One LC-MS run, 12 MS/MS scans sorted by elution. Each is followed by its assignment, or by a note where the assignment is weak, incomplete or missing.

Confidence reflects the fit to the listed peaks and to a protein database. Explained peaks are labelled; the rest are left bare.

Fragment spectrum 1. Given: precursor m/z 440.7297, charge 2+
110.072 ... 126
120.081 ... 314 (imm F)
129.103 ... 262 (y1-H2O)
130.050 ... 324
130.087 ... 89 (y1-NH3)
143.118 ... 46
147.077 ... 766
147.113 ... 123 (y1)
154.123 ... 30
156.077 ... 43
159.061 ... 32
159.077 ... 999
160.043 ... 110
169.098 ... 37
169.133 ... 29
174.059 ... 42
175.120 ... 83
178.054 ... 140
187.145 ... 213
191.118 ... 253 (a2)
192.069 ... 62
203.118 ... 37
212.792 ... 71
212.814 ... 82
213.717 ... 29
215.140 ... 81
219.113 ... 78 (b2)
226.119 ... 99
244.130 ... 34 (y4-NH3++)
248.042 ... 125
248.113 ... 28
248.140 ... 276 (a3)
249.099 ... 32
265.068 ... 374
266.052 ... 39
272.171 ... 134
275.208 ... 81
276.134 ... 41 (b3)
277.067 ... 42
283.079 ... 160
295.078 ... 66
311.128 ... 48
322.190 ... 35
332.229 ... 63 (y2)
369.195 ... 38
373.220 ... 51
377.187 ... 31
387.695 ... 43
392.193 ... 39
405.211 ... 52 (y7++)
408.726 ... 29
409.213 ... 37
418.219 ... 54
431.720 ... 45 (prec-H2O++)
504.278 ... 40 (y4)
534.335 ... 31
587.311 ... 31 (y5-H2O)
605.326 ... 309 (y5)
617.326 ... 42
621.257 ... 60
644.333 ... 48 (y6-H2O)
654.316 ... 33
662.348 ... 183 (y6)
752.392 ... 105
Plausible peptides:
* AFGTGDK(+57.02)K, probability 0.40
* AFGTGD(+57.02)KK, probability 0.35
The fragments leave the site open.
Precursor neutral mass: 879.445 Da

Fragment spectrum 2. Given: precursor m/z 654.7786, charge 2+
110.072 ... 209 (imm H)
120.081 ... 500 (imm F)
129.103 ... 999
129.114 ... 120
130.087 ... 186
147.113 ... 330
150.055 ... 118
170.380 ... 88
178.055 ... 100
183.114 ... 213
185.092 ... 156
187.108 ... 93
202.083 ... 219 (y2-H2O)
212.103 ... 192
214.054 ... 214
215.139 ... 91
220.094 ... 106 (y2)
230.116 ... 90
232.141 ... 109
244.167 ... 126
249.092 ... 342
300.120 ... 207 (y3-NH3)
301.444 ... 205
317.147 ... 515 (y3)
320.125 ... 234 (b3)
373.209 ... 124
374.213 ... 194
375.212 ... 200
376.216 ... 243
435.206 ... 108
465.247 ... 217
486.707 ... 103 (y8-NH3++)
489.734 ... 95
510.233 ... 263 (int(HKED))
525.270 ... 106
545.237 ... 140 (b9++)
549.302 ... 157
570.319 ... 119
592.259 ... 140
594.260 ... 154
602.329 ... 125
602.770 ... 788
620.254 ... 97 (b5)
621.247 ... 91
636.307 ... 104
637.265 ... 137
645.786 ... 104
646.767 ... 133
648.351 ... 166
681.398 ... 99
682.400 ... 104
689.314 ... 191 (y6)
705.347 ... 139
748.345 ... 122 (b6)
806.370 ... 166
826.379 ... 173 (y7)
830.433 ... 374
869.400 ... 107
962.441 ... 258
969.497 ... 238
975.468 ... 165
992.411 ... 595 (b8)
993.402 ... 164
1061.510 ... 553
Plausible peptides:
* FGDYHKEDPNS, probability 0.99
Modified residues: none
Theoretical neutral mass: 1307.5418 Da
Bond coverage: 6 of 10
Precursor neutral mass: 1307.543 Da

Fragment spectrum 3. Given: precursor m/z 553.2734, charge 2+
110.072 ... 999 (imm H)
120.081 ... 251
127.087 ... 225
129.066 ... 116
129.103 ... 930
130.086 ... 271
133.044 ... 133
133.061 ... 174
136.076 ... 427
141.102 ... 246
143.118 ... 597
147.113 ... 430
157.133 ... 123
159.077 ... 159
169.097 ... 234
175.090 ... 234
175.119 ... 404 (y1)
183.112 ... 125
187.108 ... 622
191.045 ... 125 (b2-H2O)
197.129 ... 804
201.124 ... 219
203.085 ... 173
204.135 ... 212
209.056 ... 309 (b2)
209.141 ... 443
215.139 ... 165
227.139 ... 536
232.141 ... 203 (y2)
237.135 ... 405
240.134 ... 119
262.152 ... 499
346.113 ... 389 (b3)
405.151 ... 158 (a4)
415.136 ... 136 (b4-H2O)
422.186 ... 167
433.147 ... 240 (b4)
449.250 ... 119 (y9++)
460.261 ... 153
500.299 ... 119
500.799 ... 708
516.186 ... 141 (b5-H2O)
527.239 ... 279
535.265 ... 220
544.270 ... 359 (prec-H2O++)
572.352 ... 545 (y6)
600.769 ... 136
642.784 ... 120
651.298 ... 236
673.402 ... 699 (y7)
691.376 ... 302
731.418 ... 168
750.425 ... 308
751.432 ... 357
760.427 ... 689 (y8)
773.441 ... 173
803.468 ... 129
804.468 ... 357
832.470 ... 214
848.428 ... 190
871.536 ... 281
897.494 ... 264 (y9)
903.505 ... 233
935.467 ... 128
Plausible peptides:
* EGHSTGALVGR + a sodium ion in place of a proton (+21.982 Da) (site open), probability 0.90
Precursor neutral mass: 1104.532 Da

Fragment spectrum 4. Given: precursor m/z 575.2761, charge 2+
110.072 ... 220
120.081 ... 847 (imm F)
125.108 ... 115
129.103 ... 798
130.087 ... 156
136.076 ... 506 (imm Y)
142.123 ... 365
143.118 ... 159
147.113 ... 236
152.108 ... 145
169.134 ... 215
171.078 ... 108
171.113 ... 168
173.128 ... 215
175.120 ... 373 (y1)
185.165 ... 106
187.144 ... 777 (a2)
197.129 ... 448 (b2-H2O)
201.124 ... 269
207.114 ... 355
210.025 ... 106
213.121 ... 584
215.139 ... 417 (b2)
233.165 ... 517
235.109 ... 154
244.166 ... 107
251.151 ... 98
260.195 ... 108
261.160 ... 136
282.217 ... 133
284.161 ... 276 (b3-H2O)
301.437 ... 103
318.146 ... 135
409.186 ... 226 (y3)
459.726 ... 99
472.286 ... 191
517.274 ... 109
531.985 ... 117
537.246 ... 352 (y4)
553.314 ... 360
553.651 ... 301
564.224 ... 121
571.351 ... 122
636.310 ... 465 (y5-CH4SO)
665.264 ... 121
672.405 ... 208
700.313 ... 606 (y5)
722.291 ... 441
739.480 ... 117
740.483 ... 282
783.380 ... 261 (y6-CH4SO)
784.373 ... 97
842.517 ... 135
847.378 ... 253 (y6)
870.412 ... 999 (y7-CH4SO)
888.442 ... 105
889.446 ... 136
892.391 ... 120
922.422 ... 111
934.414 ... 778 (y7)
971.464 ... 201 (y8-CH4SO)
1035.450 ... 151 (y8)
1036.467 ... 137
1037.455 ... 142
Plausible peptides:
* LTSFYQSM(+15.99)R picked at isotope +1, probability 0.99
Modified residues: oxidation on M8
Theoretical neutral mass: 1147.5332 Da
Bond coverage: 7 of 8
Precursor neutral mass: 1148.538 Da (M+1 peak)

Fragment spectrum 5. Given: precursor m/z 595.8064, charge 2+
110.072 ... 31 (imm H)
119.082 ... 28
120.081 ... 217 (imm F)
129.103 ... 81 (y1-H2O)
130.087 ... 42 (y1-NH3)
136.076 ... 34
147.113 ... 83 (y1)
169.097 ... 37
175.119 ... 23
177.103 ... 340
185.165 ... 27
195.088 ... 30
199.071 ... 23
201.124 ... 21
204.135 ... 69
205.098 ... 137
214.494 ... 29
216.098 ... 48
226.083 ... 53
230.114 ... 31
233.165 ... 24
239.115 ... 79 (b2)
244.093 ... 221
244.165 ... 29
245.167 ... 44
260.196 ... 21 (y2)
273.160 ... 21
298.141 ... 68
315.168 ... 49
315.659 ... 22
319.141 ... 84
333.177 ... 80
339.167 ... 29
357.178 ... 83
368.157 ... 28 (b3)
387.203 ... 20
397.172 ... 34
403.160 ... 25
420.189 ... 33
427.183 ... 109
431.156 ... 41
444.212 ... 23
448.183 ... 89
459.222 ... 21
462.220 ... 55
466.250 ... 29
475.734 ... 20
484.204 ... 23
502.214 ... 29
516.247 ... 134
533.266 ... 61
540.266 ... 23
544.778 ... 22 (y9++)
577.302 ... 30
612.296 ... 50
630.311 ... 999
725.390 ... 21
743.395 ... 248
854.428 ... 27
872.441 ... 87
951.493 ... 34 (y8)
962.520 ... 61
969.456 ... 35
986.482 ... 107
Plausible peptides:
* THEMFVNAIK picked at isotope +1, probability 0.60
Precursor neutral mass: 1189.598 Da (M+1 peak)

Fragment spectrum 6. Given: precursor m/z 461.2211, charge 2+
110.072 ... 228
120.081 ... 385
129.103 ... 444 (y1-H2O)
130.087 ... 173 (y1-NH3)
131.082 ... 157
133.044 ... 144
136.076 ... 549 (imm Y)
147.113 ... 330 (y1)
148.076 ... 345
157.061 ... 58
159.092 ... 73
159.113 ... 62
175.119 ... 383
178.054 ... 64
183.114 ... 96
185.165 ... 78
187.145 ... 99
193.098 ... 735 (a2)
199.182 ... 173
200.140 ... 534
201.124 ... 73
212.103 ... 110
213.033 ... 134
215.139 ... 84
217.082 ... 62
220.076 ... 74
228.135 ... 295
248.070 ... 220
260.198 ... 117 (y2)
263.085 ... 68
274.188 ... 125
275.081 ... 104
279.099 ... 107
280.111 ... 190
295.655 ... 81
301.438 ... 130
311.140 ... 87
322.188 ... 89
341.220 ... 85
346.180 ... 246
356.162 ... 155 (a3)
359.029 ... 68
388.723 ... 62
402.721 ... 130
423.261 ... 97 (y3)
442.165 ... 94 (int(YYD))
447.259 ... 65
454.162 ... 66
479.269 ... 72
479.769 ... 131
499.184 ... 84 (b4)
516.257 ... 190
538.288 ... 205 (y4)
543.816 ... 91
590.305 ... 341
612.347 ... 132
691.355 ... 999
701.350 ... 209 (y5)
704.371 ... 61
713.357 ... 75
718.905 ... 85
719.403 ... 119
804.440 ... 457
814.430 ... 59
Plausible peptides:
* GYYDYIK, probability 0.85
Modified residues: none
Theoretical neutral mass: 920.4280 Da
Bond coverage: 5 of 6
Precursor neutral mass: 920.428 Da

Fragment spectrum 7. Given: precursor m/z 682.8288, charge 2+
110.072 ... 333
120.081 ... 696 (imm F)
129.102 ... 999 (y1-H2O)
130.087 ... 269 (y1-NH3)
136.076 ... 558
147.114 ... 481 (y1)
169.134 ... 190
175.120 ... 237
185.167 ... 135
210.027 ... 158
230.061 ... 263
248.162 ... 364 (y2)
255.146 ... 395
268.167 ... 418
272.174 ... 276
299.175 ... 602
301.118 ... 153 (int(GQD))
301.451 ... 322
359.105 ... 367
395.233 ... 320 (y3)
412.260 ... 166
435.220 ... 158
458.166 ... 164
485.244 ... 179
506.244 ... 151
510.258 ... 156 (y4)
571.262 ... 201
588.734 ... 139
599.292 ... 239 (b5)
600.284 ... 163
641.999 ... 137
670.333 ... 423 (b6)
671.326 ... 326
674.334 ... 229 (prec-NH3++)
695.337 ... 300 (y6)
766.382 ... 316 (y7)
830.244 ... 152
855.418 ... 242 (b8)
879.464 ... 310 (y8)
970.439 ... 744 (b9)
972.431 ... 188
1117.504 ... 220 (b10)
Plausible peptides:
* M(+15.99)QE(-18.01)VLAGQDFTK, probability 0.85
Modified residues: oxidation on M1 and dehydration on E3
Theoretical neutral mass: 1363.6442 Da
Bond coverage: 7 of 11
Precursor neutral mass: 1363.643 Da

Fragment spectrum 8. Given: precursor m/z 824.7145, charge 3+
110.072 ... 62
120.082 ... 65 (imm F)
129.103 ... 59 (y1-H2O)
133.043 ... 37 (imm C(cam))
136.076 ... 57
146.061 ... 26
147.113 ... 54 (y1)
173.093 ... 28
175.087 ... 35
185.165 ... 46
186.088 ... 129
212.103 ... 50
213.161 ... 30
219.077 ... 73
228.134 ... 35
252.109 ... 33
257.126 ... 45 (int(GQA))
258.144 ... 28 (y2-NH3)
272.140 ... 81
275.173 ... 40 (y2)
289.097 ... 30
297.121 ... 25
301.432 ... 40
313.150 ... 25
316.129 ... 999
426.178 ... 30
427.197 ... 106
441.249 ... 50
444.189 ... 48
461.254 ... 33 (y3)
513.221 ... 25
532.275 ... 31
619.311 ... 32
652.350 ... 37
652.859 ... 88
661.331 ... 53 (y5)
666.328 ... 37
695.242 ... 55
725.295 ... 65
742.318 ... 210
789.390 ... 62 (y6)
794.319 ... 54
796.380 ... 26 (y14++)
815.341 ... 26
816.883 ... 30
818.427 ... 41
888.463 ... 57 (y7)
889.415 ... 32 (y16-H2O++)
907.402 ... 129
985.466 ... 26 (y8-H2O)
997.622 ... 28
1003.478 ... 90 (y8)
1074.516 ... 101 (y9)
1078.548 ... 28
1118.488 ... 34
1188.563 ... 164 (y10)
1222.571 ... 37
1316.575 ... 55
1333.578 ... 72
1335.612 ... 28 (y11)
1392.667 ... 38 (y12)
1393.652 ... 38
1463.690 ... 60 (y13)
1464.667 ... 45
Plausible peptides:
* VC(+57.02)AAM(+15.99)KFGQAGFNADVQEAWQK, probability 0.90
Modified residues: carbamidomethylation on C2 and oxidation on M5
Theoretical neutral mass: 2471.1362 Da
Bond coverage: 13 of 21
Precursor neutral mass: 2471.122 Da

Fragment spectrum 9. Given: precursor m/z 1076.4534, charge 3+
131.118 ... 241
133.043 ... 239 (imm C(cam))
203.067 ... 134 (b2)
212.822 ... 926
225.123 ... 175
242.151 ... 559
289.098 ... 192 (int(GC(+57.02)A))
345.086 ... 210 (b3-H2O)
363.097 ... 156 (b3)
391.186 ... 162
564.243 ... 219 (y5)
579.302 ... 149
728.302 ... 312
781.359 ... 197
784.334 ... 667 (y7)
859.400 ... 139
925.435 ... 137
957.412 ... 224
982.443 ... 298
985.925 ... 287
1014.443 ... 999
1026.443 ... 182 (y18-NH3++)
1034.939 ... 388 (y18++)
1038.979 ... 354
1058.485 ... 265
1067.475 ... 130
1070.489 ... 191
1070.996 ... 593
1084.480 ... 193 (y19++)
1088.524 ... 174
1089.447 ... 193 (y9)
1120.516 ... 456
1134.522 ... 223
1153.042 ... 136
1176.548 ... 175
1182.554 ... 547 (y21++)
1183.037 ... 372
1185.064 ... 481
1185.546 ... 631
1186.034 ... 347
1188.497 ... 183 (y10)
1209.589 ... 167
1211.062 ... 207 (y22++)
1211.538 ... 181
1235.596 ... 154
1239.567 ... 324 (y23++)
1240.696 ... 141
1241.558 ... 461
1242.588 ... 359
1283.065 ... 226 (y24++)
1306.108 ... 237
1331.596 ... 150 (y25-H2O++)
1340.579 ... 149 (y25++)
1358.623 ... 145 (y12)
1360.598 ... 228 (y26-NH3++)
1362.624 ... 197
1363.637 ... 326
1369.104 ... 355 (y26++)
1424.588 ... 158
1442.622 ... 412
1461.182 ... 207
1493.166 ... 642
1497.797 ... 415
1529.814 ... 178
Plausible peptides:
* DSC(+57.02)QGDSGGPVVC(+57.02)NGELHGIVSW(+31.99)GYGC(+57.02)AEK, probability 0.85
Modified residues: carbamidomethylation on C3, carbamidomethylation on C13, dioxidation on W23 and carbamidomethylation on C27
Theoretical neutral mass: 3226.3390 Da
Bond coverage: 15 of 29
Precursor neutral mass: 3226.338 Da

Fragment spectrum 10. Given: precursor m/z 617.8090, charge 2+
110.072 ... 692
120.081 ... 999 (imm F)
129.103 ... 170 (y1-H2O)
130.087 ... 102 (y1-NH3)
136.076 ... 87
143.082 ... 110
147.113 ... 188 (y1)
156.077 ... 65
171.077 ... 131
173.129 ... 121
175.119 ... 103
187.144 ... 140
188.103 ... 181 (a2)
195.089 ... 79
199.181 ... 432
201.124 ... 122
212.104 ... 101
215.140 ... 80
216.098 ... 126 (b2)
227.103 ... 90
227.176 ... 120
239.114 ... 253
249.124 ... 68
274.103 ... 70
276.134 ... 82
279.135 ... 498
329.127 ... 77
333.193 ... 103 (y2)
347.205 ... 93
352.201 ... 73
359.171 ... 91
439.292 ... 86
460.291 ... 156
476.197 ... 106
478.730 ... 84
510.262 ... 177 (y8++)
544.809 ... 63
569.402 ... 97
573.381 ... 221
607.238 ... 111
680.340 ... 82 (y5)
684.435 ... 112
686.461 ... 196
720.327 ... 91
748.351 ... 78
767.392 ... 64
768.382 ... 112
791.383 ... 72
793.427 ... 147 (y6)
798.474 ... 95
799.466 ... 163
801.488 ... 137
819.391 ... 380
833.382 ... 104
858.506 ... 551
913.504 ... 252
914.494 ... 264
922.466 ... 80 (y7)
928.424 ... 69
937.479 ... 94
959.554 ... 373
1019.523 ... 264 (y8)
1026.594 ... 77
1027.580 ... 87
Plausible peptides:
* NTPELFAEWK, probability 0.90
Modified residues: none
Theoretical neutral mass: 1233.6030 Da
Bond coverage: 6 of 9
Precursor neutral mass: 1233.603 Da

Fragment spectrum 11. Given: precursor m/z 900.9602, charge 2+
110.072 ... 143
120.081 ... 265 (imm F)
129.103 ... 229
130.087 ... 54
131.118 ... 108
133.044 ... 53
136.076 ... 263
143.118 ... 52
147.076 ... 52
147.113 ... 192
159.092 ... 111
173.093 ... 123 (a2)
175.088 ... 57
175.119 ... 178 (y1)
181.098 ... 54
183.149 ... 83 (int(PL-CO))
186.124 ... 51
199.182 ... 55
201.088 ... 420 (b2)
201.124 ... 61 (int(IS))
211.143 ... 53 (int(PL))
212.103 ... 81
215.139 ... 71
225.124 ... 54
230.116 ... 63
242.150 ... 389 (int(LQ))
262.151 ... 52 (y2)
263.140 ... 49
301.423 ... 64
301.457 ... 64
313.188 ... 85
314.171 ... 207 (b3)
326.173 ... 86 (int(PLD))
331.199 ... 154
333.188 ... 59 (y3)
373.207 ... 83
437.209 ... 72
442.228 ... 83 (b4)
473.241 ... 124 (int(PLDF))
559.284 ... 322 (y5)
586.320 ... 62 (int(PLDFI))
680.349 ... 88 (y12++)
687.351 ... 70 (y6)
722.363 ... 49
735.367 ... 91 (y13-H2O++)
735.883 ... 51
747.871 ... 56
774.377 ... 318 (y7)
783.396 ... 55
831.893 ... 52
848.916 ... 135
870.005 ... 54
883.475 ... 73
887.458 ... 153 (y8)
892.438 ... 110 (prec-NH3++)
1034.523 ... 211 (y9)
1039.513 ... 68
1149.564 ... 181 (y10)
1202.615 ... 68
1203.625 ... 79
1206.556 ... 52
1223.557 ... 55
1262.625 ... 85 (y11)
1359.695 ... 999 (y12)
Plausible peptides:
* AELQPLDFISQPEASR, probability 0.99
Modified residues: none
Theoretical neutral mass: 1799.9054 Da
Bond coverage: 13 of 15
Precursor neutral mass: 1799.906 Da

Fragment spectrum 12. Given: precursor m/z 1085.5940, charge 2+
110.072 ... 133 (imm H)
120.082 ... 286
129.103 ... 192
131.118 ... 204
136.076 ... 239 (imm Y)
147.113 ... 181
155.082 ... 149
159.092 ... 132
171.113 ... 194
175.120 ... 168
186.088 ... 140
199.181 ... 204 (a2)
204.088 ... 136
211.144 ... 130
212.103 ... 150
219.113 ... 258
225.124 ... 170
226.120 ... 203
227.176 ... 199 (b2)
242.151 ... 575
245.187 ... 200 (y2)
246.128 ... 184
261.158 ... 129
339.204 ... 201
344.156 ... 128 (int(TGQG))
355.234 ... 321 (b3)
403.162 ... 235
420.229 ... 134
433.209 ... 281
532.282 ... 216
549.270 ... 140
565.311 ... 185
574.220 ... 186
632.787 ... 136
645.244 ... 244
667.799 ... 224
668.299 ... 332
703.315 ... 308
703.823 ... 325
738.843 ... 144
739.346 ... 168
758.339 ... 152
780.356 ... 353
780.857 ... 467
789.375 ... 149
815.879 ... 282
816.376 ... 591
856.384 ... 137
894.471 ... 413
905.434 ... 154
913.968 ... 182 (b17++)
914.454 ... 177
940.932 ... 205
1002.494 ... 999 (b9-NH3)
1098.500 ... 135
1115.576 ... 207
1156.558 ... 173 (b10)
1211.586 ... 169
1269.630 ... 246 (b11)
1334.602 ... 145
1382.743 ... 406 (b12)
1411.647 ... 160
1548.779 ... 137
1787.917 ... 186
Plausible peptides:
* LLQYSDAVEHLLTTGQGVIL, probability 0.55
Precursor neutral mass: 2169.173 Da

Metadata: Organism of origin: Danio rerio. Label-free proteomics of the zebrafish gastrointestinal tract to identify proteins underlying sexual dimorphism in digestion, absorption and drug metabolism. GI tract homogenized in 1% SDS with sonication; proteins run ~2 cm into 12% SDS-PAGE, in-gel reduction, alkylation and trypsin digestion; peptides extracted with formic acid/acetonitrile; label-free LC-MS/MS on Q Exactive HF. Sample conditions: material: gastrointestinal tract. The protein sample was treated with trypsin for digestion. MS instrument: Q Exactive HF | fragmentation: HCD.